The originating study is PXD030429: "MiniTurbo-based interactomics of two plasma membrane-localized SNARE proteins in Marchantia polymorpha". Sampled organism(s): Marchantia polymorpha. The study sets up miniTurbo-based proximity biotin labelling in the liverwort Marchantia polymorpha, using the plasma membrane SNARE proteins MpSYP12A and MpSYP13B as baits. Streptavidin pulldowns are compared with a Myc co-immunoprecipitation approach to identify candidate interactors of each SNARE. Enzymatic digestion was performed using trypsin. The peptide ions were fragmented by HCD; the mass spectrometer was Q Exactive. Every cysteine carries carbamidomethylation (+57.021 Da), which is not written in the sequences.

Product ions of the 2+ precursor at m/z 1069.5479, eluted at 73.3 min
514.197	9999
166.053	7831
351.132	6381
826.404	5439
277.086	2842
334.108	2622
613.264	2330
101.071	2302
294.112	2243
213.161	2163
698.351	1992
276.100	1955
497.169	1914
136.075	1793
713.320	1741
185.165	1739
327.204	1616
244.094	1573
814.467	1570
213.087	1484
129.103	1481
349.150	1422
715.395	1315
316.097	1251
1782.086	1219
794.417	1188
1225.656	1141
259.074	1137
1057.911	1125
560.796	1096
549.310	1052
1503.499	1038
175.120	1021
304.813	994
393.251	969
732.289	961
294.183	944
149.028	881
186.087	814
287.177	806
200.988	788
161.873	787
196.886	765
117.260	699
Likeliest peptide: VINEQNISESKVALVYGQM[+15.9949]
Probability correct: 90%
Lower-ranked matches: none
Precursor error: +4.1 ppm | Matched intensity: 63% | Cleavages seen: 8 of 18 | Protein match: ATP synthase subunit beta, chloroplastic (atpB, P06284) | Order not fixed by the main ion series: V1-I2, E4-N6, I7-L14
Ions assigned:
514.197	9999 <y4>
166.053	7831 <y1>
351.132	6381 <y3>
826.404	5439 <?>
277.086	2842 <y2-NH3>
334.108	2622 <y3-NH3>
613.264	2330 <y5>
101.071	2302 <Imm-Q>
294.112	2243 <y2>
213.161	2163 <b2>
698.351	1992 <b6>
276.100	1955 <y2-H2O>
497.169	1914 <y4-NH3>
136.075	1793 <Imm-Y>
713.320	1741 <?>
185.165	1739 <a2>
327.204	1616 <b3>
244.094	1573 <int(NE)>
814.467	1570 <?>
213.087	1484 <?>
129.103	1481 <?>
349.150	1422 <int(YGQ)>
715.395	1315 <?>
316.097	1251 <?>
1782.086	1219 <?>
794.417	1188 <b7-NH3>
1225.656	1141 <?>
259.074	1137 <?>
1057.911	1125 <?>
560.796	1096 <?>
549.310	1052 <?>
1503.499	1038 <?>
175.120	1021 <?>
304.813	994 <?>
393.251	969 <?>
732.289	961 <?>
294.183	944 <?>
149.028	881 <?>
186.087	814 <int(GQ)>
287.177	806 <?>
200.988	788 <?>
161.873	787 <?>
196.886	765 <?>
117.260	699 <?>